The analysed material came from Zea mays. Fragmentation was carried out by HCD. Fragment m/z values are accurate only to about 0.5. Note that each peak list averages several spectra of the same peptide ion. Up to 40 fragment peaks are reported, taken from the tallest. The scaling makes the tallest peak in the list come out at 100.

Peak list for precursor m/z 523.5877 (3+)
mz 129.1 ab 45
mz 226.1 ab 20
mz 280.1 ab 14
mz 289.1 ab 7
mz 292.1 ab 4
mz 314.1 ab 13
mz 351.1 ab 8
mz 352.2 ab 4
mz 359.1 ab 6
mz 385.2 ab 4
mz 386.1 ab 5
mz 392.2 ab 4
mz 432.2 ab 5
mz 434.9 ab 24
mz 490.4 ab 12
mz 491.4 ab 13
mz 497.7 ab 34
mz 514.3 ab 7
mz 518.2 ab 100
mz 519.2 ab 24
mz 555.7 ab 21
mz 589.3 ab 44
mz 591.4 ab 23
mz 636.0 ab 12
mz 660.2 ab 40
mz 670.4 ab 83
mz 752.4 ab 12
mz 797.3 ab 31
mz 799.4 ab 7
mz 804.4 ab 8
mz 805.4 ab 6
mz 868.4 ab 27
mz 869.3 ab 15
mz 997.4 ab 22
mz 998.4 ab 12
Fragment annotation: y1-H2O = 129.1 | y2-H2O = 289.1 | b7²⁺ = 351.1 | y8²⁺ = 434.9 | y4 = 518.2 | y4 M+1 = 519.2 | y10²⁺ = 555.7 | y5 = 589.3 | y11²⁺ = 591.4 | y6 = 660.2 | y13²⁺ = 670.4 | y7 = 797.3 | y8 = 868.4 | y8 M+1 = 869.3 | y9 = 997.4 | y9 M+1 = 998.4
Suggested sequence: TQASALEAHAAPNC[Carbamidomethyl]K 0.99
Modified residues: carbamidomethylation on C14 | Theoretical neutral mass: 1567.7413 Da | Residues the ladder does not order: T1-Q2, A3-S4, P12-K15